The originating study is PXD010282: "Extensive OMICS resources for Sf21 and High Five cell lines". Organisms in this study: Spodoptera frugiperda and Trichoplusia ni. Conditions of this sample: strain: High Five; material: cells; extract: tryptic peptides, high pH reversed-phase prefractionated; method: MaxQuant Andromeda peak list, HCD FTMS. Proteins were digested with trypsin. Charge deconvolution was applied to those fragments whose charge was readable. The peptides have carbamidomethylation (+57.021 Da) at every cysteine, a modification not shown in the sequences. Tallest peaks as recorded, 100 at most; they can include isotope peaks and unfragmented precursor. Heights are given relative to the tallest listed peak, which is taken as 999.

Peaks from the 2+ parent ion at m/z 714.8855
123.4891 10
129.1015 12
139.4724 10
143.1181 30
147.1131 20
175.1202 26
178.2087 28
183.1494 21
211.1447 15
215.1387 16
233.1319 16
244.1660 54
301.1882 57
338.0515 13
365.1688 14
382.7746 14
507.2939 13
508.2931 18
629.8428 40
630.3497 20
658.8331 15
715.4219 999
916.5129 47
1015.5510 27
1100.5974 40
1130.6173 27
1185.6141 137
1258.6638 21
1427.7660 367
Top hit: GIQDVMRTNLGPK (firm)
Modifications: none | Formula: C60H105N19O19S | Bond coverage: 7 of 12 | Neutral mass: 1427.756 Da | Residues the ladder does not order: G1-I2, M6-L10
Ion assignments:
y(1)-H2O	129.1015
a(2)	143.1181
y(1)	147.1131
y(2)	244.1660
y(3)	301.1882
y(9) 2+	508.2931
y(11) 2+	629.8428
y(11) 2+ 13C	630.3497
y(8)	916.5129
y(10)	1130.6173
b(11)	1185.6141
y(11)	1258.6638